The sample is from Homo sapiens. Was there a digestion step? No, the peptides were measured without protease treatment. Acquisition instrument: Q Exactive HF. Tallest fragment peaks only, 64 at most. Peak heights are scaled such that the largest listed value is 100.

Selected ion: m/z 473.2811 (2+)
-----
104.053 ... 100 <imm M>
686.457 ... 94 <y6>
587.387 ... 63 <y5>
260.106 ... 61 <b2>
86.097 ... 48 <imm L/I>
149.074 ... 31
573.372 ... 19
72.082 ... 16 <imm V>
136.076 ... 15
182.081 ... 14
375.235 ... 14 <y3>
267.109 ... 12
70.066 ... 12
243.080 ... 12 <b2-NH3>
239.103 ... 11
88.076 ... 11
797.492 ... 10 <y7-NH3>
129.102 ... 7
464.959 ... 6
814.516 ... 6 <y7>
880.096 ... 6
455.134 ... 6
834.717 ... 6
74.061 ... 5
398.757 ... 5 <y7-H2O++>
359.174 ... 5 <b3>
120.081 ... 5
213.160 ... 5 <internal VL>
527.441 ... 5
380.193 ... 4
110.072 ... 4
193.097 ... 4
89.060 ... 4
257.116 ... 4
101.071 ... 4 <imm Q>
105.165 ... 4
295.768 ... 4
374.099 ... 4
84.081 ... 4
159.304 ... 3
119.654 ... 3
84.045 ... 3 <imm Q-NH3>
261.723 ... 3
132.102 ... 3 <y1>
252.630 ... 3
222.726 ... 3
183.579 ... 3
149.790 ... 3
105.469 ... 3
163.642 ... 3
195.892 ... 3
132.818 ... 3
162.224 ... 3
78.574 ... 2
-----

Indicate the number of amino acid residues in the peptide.
8 residues long.

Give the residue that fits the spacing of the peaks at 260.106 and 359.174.
A difference of 99.068 is observed; it matches valine (V), residue mass 99.068.

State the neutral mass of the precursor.
The m/z less the proton mass (1.00728), all multiplied by 2, is 944.548 Da.

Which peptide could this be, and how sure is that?
MQVLVSRI
Confidence: firm

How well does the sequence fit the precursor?
Against the calculated m/z of 473.2811, the error is -0.1 ppm.

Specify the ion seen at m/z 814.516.
m/z 814.516 is y7: the last 7 residues (QVLVSRI), charge 1+.

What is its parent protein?
Bcl-2-like protein 1 (BCL2L1, Q07817), residues 159 to 166.

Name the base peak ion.
m/z 104.053: imm M, the immonium ion of methionine.